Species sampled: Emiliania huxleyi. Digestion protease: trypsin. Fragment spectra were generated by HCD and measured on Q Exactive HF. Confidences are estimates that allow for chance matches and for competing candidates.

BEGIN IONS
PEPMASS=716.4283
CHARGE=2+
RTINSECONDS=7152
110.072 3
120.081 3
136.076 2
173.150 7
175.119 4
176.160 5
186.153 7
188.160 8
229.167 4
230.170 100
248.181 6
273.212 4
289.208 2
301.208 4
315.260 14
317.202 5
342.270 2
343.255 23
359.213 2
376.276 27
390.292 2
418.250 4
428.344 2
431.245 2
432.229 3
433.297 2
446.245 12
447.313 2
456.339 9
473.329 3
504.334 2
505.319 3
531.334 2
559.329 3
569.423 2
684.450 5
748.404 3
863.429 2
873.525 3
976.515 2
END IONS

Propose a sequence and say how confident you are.
(+229.16)-LLIDNEEK(+229.16)
Probability: 0.99
Close rivals: none

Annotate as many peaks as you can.
tag ion 230.170; a1 315.260; b1 343.255; y1 376.276; a2 428.344; b2 456.339; y2 505.319; b3 569.423; b4 684.450; y4 748.404; y5 863.429; y6 976.515